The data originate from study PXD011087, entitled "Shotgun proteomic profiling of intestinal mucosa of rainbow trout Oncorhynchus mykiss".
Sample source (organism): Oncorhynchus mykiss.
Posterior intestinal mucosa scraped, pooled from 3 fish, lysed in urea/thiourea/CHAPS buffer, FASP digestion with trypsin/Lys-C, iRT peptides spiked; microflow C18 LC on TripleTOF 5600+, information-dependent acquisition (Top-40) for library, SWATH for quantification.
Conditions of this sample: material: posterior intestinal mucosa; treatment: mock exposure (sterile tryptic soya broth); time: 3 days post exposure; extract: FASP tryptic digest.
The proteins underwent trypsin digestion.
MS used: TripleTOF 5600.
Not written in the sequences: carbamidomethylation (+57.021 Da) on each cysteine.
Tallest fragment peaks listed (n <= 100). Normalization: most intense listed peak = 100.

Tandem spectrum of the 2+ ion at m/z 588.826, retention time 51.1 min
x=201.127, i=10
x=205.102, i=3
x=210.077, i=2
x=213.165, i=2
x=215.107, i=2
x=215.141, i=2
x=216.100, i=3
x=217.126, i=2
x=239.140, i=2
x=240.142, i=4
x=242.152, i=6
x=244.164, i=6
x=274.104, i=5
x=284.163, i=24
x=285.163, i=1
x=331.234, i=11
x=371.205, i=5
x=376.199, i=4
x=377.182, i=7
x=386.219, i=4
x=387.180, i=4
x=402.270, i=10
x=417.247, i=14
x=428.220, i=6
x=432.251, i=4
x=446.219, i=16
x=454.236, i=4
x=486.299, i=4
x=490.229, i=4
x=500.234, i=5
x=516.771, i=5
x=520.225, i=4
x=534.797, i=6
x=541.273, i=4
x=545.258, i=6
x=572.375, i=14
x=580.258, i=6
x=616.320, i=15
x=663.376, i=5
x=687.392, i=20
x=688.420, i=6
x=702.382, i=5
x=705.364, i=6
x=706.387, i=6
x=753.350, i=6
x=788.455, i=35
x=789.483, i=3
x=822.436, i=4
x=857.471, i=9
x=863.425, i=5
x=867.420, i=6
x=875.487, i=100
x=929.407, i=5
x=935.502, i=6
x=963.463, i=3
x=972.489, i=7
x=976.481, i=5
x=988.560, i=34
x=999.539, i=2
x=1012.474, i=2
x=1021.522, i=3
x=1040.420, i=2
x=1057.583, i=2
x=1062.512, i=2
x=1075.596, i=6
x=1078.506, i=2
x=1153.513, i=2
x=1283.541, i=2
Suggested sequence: TSLSTDGLAALK
ID confidence: secure, 99%
Not ruled out: -
Modified residues: none
Monoisotopic mass: 1175.6398 Da
Cleavages seen: 8 of 11
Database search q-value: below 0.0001
Source protein: Proteasome activator complex subunit 1 (PSME1, C1BGH6)
Protein's organism: Oncorhynchus mykiss
Residues the ladder does not order: G7-L8, A10-K12
Peak annotations: {"y9": 875.487, "y8": 788.455, "y10": 988.560, "b3-18": 284.163, "y7": 687.392, "y6": 572.375, "y3": 331.234, "y4": 402.270, "y9-18": 857.471, "y11": 1075.596, "int(TDG)": 274.104, "y8-17^2+": 386.219, "y11-18": 1057.583}